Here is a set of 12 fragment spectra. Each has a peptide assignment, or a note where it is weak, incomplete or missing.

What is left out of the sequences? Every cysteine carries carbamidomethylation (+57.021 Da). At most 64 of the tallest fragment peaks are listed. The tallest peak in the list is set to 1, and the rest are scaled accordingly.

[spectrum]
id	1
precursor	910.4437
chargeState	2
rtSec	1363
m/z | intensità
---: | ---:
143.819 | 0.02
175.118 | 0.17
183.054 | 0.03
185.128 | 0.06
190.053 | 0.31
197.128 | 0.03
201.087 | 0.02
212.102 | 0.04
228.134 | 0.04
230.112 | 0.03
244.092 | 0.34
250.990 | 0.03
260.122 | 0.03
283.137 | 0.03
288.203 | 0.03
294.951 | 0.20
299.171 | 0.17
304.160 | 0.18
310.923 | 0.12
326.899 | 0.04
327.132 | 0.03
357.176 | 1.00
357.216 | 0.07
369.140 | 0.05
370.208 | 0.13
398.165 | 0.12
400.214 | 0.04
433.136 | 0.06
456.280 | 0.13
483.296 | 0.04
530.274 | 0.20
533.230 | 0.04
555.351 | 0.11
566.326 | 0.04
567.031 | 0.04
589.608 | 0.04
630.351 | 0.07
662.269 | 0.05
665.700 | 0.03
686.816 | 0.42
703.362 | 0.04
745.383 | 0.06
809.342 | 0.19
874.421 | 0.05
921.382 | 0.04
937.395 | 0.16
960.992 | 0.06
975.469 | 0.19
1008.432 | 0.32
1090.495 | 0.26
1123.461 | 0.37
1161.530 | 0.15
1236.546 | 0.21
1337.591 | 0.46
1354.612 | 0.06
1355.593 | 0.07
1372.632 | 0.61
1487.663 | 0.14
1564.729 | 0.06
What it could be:
#1 IAAGK[Acetyl]TLDAQFENDER - 90%
#2 [Acetyl]-IAAGKTLDAQFENDER - 10%
Positional isomers that this scan does not fully resolve.
Marked peaks under the best match:
* 175.118 = y1
* 185.128 = b2
* 299.171 = AGK[Acetyl] internal
* 304.160 = y2
* 370.208 = AAGK[Acetyl] internal
* 483.296 = b5
* 533.230 = y4
* 566.326 = b6-H2O
* 662.269 = y5
* 809.342 = y6
* 937.395 = y7
* 1008.432 = y8
* 1123.461 = y9
* 1236.546 = y10
* 1337.591 = y11
* 1564.729 = y13

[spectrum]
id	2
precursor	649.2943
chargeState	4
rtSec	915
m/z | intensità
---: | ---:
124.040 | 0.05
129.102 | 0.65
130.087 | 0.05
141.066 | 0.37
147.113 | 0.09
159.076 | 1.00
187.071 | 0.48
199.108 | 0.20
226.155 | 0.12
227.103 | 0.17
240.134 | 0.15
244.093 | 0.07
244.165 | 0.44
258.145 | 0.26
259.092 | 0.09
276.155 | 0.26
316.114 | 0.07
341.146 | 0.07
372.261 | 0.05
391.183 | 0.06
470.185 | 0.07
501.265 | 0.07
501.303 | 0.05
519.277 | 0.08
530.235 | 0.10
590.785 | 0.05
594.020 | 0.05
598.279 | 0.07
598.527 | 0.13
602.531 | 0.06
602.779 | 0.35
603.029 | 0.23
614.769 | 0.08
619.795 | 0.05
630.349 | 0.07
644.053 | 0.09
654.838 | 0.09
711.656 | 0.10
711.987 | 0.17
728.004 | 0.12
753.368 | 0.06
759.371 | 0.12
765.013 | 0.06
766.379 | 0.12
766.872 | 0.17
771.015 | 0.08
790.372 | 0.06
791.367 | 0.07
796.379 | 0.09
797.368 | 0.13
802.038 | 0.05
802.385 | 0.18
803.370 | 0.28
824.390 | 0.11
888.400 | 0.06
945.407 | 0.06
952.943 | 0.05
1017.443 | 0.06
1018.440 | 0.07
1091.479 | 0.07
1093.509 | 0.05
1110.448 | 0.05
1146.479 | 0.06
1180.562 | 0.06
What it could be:
#1 GEPENEEKEEN[Deamidated]KSSEETKKDEK - 45%
#2 GEPEN[Deamidated]EEKEENKSSEETKKDEK - 40%
Positional isomers that this scan does not fully resolve.
Marked peaks under the best match:
* 129.102 = y1-H2O
* 130.087 = y1-NH3
* 147.113 = y1
* 159.076 = a2
* 187.071 = b2
* 258.145 = y2-H2O
* 276.155 = y2
* 341.146 = PEN internal
* 391.183 = y3
* 470.185 = EPEN internal
* 501.265 = y4-H2O
* 519.277 = y4
* 590.785 = y10 2+
* 602.779 = y20 4+
* 603.029 = y20 4+ 13C
* 630.349 = y5-NH3
* 654.838 = y11 2+
* 728.004 = y18 3+
* 771.015 = y19 3+
* 803.370 = y20 3+
* 1180.562 = y10

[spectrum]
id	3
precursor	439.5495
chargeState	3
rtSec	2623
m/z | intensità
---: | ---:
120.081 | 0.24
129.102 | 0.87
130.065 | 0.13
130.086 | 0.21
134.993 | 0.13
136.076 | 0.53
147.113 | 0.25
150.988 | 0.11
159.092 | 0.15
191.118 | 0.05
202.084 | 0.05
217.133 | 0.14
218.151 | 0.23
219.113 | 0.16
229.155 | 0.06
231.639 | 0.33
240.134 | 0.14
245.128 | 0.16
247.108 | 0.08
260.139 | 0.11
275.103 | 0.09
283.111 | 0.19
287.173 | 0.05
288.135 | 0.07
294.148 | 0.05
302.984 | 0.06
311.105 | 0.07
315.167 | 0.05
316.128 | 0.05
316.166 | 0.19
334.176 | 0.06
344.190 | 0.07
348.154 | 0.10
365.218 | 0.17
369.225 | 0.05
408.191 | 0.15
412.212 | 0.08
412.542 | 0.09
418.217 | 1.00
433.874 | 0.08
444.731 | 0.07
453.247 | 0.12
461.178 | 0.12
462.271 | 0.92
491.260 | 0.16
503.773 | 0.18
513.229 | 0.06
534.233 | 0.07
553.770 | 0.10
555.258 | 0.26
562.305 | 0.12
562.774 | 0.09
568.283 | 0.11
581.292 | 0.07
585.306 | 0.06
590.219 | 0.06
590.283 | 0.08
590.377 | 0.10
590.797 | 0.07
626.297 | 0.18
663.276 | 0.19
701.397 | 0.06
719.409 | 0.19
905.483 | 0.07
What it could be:
#1 M[Oxidation]YTWEKPFAK - 99%
Marked peaks:
* 120.081 = imm. F
* 129.102 = y1-H2O
* 130.086 = y1-NH3
* 136.076 = imm. Y
* 147.113 = y1
* 159.092 = imm. W
* 191.118 = FA-CO internal
* 217.133 = PF-CO internal
* 218.151 = y2
* 219.113 = FA internal
* 231.639 = y4 2+
* 245.128 = PF internal
* 247.108 = b2-CH4SO
* 260.139 = TW-CO internal
* 283.111 = a2
* 287.173 = y5-NH3 2+
* 288.135 = TW internal
* 311.105 = b2
* 316.128 = WE internal
* 316.166 = PFA internal
* 348.154 = b3-CH4SO
* 365.218 = y3
* 418.217 = precursor-CH4SO 3+
* 433.874 = precursor-NH3 3+
* 444.731 = y7-NH3 2+
* 453.247 = y7 2+
* 462.271 = y4
* 503.773 = y8 2+
* 534.233 = b4-CH4SO
* 585.306 = y9 2+
* 663.276 = b5-CH4SO
* 701.397 = y6-H2O
* 719.409 = y6
* 905.483 = y7

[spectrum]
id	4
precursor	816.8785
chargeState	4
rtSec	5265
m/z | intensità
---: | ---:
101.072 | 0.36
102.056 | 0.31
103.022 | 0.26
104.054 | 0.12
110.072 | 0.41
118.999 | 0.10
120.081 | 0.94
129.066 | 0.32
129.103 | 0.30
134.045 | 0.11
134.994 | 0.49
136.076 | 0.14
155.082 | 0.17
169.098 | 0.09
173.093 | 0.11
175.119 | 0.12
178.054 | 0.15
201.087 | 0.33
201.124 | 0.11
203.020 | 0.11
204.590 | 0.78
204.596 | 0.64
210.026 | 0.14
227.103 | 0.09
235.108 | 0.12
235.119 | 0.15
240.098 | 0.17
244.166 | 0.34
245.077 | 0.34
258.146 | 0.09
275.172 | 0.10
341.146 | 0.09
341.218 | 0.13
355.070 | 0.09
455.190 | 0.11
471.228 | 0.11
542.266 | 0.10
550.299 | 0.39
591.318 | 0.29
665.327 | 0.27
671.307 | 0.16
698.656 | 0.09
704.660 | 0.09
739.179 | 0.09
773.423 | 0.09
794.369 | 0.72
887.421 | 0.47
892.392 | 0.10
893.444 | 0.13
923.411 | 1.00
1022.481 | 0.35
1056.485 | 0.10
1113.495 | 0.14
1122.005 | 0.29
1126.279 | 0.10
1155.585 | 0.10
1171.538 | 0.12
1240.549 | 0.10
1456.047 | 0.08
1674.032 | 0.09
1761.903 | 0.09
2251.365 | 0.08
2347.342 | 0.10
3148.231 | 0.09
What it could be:
#1 AELADHQKFPCSTPHSAFSMVEEDFQQK - 90%
Marked peaks:
* 101.072 = imm. Q
* 102.056 = imm. E
* 104.054 = imm. M
* 110.072 = imm. H
* 120.081 = imm. F
* 129.103 = y1-H2O
* 173.093 = a2
* 201.087 = b2
* 235.108 = FS internal
* 235.119 = PH internal
* 245.077 = ED internal
* 258.146 = y2-NH3
* 275.172 = y2
* 550.299 = y4
* 665.327 = y5
* 704.660 = b19 3+
* 794.369 = y6
* 893.444 = b8
* 923.411 = y7
* 1022.481 = y8
* 1056.485 = b19 2+
* 1113.495 = b20-NH3 2+
* 1122.005 = b20 2+
* 1171.538 = b21 2+
* 1240.549 = y10

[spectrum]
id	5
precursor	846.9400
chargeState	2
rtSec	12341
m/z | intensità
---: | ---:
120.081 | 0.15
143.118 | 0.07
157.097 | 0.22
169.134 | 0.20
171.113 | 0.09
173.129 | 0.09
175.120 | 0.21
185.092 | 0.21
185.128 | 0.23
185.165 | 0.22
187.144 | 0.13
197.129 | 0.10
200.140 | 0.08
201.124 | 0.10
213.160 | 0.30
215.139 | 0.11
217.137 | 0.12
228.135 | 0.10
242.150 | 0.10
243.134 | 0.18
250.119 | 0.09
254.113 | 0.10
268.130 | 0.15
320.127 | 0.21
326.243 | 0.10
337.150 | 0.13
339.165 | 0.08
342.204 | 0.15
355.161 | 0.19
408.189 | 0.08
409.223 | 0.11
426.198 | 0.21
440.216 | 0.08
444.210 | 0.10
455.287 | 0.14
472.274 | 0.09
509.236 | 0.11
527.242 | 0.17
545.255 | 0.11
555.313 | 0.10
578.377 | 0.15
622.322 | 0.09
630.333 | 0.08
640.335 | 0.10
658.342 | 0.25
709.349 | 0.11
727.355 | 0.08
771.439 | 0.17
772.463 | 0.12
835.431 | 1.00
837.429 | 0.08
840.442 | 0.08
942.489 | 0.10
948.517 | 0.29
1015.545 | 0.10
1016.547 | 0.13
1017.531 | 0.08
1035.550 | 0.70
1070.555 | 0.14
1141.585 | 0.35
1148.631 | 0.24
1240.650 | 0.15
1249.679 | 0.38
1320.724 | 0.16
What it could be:
#1 SPSTATLSLPSLEAYR - 90%
Marked peaks:
* 157.097 = a2
* 173.129 = LS-CO internal
* 175.120 = y1
* 185.092 = b2
* 187.144 = TL-CO internal
* 197.129 = TL-H2O internal
* 201.124 = LS internal
* 215.139 = TL internal
* 243.134 = LE internal
* 254.113 = b3-H2O
* 355.161 = b4-H2O
* 409.223 = y3
* 426.198 = b5-H2O
* 444.210 = b5
* 527.242 = b6-H2O
* 545.255 = b6
* 640.335 = b7-H2O
* 658.342 = b7
* 835.431 = y7
* 840.442 = b9-H2O
* 948.517 = y8
* 1017.531 = y9-H2O
* 1035.550 = y9
* 1148.631 = y10
* 1249.679 = y11
* 1320.724 = y12

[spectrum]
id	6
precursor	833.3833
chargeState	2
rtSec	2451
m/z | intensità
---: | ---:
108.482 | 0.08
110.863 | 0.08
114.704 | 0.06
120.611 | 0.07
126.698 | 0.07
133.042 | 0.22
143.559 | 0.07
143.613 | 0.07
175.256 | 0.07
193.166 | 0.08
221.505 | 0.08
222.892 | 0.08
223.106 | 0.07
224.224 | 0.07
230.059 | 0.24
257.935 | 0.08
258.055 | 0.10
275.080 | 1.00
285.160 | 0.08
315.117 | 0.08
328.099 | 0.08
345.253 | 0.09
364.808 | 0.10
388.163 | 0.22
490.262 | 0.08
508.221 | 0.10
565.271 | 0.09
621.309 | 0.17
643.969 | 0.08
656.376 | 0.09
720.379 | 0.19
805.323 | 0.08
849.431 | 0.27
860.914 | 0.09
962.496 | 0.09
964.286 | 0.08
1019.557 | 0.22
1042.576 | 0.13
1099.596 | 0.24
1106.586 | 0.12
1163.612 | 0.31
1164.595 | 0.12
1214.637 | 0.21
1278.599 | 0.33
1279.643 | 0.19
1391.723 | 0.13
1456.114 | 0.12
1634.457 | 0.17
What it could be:
#1 CNLDGSGLEVIDAM[Oxidation]R - 90%
Marked peaks:
* 133.042 = a1
* 258.055 = b2-NH3
* 275.080 = b2
* 388.163 = b3
* 508.221 = y4
* 621.309 = y5
* 656.376 = y6-CH4SO
* 720.379 = y6
* 962.496 = y8
* 1278.599 = y12

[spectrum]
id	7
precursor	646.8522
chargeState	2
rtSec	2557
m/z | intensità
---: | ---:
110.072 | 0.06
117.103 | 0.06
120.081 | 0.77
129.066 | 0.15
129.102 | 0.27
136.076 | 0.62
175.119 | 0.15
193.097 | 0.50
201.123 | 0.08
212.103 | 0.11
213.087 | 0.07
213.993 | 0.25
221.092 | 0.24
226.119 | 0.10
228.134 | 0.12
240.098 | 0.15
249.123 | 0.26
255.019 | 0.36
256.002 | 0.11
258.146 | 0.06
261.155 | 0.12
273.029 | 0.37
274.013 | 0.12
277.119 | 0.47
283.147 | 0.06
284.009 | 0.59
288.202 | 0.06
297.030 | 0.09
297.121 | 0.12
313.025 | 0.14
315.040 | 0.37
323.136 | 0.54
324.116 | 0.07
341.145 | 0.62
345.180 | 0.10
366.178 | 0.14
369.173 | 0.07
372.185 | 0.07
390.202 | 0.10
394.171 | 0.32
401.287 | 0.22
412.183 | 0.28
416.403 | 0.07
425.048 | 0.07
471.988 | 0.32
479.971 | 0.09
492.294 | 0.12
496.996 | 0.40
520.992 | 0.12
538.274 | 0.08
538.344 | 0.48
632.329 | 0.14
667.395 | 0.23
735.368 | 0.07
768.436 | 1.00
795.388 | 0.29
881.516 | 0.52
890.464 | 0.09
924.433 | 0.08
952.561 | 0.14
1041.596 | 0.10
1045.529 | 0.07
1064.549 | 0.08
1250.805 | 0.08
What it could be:
#1 [Gln->pyro-Glu]-QQTALTEHLLR - 99%
Marked peaks:
* 110.072 = imm. H
* 175.119 = y1
* 212.103 = a2
* 240.098 = b2
* 288.202 = y2
* 323.136 = b3-H2O
* 324.116 = b3-NH3
* 341.145 = b3
* 394.171 = b4-H2O
* 401.287 = y3
* 412.183 = b4
* 538.344 = y4
* 667.395 = y5
* 768.436 = y6
* 881.516 = y7
* 952.561 = y8

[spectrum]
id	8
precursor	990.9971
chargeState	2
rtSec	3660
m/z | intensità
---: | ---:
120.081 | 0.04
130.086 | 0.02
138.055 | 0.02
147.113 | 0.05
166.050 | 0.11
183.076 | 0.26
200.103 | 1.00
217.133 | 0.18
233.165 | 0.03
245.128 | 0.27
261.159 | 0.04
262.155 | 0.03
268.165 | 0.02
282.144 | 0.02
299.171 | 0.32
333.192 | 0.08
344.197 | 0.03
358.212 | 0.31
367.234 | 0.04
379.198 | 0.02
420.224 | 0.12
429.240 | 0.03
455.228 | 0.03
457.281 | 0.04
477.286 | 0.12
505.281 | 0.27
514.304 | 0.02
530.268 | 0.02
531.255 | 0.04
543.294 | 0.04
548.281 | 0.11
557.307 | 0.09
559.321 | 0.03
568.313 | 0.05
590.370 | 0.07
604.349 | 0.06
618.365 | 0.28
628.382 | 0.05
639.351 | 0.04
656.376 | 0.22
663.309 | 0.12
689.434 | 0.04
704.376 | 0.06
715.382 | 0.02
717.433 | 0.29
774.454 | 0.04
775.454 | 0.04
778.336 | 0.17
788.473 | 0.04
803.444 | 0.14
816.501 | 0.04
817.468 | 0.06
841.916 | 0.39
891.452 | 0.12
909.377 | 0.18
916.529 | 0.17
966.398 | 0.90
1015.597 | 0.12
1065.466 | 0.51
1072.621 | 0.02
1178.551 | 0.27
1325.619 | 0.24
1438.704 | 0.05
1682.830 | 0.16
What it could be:
#1 AQVPFLFIVGMDDQSWK - 99%
Marked peaks:
* 120.081 = imm. F
* 130.086 = y1-NH3
* 147.113 = y1
* 183.076 = b2-NH3
* 200.103 = b2
* 217.133 = PF-CO internal
* 233.165 = FL-CO internal
* 245.128 = PF internal
* 261.159 = FL internal
* 282.144 = b3-NH3
* 299.171 = b3
* 333.192 = y2
* 344.197 = VPF internal
* 358.212 = PFL internal
* 379.198 = b4-NH3
* 420.224 = y3
* 457.281 = VPFL internal
* 505.281 = PFLF internal
* 530.268 = y4-H2O
* 531.255 = y4-NH3
* 543.294 = b5
* 548.281 = y4
* 618.365 = PFLFI internal
* 628.382 = a6
* 639.351 = b6-NH3
* 656.376 = b6
* 663.309 = y5
* 717.433 = PFLFIV internal
* 775.454 = a7
* 778.336 = y6
* 803.444 = b7
* 841.916 = y14 2+
* 891.452 = y15 2+
* 909.377 = y7
* 916.529 = b8
* 966.398 = y8
* 1015.597 = b9
* 1065.466 = y9
* 1072.621 = b10
* 1178.551 = y10
* 1325.619 = y11
* 1438.704 = y12
* 1682.830 = y14

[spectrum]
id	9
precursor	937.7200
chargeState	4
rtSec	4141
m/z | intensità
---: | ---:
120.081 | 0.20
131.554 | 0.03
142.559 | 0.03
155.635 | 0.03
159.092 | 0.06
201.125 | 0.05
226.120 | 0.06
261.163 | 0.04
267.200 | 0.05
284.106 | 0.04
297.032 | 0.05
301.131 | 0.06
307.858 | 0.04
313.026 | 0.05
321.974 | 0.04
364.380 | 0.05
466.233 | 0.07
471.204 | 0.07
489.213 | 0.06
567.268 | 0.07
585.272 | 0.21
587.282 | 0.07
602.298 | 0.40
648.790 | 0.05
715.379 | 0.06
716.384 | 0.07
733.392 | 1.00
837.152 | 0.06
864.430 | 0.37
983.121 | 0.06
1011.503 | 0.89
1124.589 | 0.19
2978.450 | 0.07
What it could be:
#1 TSWNIPQPGEGDVREEALSTGGLDLIFMPGLGFDK picked at isotope +1 - 60%
Marked peaks:
* 120.081 = imm. F
* 159.092 = imm. W
* 201.125 = LS internal
* 226.120 = PQ internal
* 261.163 = IF internal
* 301.131 = WN internal
* 466.233 = y4
* 471.204 = b4-H2O
* 489.213 = b4
* 585.272 = b5-NH3
* 602.298 = b5
* 715.379 = y7-H2O
* 716.384 = y7-H2O 13C
* 733.392 = y7
* 864.430 = y8
* 1011.503 = y9
* 1124.589 = y10

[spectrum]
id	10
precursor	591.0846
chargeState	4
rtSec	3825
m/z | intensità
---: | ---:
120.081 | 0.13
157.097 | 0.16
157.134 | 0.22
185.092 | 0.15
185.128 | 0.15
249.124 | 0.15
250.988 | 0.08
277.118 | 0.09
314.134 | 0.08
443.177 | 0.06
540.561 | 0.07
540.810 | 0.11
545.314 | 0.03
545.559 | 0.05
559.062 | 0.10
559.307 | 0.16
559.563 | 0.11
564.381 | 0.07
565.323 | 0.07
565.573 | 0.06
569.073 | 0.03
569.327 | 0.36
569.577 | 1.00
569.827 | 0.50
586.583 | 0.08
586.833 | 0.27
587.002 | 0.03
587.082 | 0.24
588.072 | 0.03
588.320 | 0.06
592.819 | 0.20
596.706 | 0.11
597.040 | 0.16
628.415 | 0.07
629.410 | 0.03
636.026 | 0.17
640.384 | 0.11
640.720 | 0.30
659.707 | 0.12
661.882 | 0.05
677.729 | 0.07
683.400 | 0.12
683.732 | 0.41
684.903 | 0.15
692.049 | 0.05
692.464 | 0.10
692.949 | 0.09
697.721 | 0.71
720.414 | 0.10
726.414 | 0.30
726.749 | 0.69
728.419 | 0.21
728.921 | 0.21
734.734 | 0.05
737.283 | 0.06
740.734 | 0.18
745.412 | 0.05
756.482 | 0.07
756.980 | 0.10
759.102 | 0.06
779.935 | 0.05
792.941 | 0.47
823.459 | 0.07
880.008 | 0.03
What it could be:
#1 SPEEMYIQQKVRVLLMLRK - 99%
Marked peaks:
* 157.097 = a2
* 185.092 = b2
* 314.134 = b3
* 443.177 = b4
* 564.381 = y9 2+
* 569.327 = y18 4+
* 586.583 = precursor-H2O 4+
* 586.833 = precursor-NH3 4+
* 587.082 = precursor-NH3 4+ 13C
* 596.706 = y14 3+
* 597.040 = y14 3+ 13C
* 640.384 = y15 3+
* 683.400 = y16 3+
* 726.414 = y17 3+
* 726.749 = y17 3+ 13C
* 737.283 = b6
* 756.482 = y12 2+
* 756.980 = y12 2+ 13C

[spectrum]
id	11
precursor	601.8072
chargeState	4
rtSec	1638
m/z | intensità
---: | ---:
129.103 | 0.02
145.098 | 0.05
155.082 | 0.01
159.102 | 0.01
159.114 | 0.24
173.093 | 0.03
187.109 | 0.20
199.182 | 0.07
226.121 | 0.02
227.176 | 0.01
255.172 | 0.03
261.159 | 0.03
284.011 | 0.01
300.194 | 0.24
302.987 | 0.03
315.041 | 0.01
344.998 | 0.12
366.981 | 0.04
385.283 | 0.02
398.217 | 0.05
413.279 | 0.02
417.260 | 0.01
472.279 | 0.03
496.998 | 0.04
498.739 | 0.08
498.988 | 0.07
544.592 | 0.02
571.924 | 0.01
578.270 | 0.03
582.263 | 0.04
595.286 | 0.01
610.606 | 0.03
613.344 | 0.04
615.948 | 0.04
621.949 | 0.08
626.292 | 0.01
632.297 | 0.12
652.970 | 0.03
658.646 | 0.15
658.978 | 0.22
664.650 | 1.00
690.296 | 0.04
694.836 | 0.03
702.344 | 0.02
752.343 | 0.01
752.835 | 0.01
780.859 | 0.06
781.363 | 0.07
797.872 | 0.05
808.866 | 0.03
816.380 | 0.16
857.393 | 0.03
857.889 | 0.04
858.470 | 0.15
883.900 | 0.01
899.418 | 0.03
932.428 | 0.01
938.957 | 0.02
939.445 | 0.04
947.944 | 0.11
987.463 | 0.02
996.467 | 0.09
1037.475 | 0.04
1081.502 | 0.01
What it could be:
#1 SVLIPPTETNRDHDTDSKHNK - 90%
Marked peaks:
* 129.103 = y1-H2O
* 159.114 = a2
* 187.109 = b2
* 199.182 = LI-CO internal
* 227.176 = LI internal
* 261.159 = y2
* 300.194 = b3
* 385.283 = a4
* 398.217 = y3
* 413.279 = b4
* 613.344 = y5
* 632.297 = y16 3+
* 664.650 = y17 3+
* 702.344 = y18 3+
* 899.418 = y15 2+
* 947.944 = y16 2+
* 987.463 = y17-H2O 2+
* 996.467 = y17 2+
* 1081.502 = y9

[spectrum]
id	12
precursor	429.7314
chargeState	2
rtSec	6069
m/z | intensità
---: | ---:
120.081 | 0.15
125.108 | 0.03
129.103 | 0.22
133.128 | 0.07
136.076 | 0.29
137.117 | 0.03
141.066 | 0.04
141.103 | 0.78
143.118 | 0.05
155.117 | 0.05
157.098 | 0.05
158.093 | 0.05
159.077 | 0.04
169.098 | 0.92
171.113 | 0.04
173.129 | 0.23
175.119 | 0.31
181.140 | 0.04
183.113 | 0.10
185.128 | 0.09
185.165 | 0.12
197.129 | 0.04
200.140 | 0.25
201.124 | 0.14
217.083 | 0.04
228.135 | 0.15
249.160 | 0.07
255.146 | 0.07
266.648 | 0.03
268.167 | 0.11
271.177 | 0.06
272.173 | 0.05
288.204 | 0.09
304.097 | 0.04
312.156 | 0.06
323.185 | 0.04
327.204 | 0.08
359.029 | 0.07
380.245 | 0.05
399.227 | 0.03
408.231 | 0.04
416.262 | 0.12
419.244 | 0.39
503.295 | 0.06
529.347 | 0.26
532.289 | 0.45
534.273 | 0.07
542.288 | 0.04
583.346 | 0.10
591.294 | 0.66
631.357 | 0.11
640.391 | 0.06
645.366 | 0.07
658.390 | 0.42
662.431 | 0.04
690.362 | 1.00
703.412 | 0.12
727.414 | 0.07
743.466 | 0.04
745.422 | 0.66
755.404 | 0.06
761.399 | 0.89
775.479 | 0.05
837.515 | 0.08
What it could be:
#1 PAVGDMLR - 99%
Marked peaks:
* 129.103 = VG-CO internal
* 141.103 = a2
* 143.118 = AV-CO internal
* 157.098 = VG internal
* 158.093 = y1-NH3
* 169.098 = b2
* 171.113 = AV internal
* 175.119 = y1
* 228.135 = AVG internal
* 268.167 = b3
* 271.177 = y2-NH3
* 288.204 = y2
* 304.097 = GDM internal
* 419.244 = y3
* 534.273 = y4
* 591.294 = y5
* 690.362 = y6
* 761.399 = y7

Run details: The material is from Homo sapiens. The protease used was trypsin. Fragmentation mode: HCD.